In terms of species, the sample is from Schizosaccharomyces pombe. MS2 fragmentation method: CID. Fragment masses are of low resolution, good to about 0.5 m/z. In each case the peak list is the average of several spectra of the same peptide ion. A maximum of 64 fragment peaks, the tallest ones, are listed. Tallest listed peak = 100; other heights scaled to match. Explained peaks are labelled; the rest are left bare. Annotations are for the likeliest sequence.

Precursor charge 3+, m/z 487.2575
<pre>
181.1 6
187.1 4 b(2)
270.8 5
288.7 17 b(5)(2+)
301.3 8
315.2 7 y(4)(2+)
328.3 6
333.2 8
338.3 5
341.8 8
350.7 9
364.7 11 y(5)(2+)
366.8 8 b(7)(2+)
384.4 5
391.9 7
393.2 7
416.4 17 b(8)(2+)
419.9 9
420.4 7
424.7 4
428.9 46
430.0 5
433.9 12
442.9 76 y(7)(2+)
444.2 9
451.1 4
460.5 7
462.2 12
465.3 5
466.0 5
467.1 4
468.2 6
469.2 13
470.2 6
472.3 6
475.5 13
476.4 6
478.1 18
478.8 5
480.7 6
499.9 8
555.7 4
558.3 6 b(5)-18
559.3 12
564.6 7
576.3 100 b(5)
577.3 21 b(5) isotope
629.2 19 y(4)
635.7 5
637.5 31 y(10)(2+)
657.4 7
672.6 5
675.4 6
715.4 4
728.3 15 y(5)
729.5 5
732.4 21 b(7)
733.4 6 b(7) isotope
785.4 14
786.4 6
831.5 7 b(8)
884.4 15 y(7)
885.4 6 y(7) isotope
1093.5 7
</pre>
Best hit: ADIYIGVVYYQR (0.55) / ADIYIVGVYYQR (0.35)